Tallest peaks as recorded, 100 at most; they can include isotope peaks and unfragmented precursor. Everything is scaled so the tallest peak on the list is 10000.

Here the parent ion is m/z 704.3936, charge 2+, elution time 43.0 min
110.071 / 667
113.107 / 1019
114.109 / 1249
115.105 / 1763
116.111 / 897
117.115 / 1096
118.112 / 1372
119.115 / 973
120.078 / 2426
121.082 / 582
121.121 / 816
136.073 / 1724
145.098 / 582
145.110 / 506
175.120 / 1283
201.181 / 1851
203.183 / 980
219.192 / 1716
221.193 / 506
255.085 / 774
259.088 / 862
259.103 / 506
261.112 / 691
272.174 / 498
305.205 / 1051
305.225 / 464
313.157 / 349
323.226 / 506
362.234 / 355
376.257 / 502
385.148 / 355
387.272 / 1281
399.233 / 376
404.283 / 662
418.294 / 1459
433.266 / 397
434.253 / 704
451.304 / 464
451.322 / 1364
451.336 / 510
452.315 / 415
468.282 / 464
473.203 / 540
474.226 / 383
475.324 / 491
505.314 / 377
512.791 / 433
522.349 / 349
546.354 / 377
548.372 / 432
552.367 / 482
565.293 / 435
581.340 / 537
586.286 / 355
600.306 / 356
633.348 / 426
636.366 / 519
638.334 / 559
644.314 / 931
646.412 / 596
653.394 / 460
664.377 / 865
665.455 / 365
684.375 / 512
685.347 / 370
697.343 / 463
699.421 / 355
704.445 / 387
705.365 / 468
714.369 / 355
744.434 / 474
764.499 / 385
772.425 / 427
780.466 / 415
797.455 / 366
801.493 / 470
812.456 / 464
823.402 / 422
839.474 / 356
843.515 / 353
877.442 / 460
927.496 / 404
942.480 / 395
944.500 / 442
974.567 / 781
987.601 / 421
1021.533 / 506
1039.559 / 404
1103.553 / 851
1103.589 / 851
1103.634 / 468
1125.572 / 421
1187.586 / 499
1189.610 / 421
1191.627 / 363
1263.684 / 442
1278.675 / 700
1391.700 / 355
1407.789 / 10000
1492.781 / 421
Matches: {"[+304.2054]-EMVIEDLVR": "90%"}
Modifications: an iTRAQ 8-plex tag on the N-terminus | Formula: C54[13C]7H106N15[15N]O19S | Calculated monoisotopic mass: 1406.7746 Da | Explained intensity: 34% | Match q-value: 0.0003 | Measured neutral mass: 1406.773 Da
Labelled peaks:
reporter 113.11
reporter 114.11
reporter 115.11
reporter 116.11
reporter 117.12
reporter 118.11
reporter 119.12
reporter 121.12
y1 175.12
y3 387.27
b1 434.25
b2 565.29
a3 636.37
b3 664.38
y6 744.43
b6 1021.53
precursor 1407.79

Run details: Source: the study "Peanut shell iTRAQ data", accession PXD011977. Organism(s): Arachis hypogaea. Recorded for this sample: run type: fraction series; material: shell; extract: high-pH reversed-phase peptide fraction; itraq channels: mixed treatment conditions. Protease for the digest: trypsin. Recorded on TripleTOF 5600.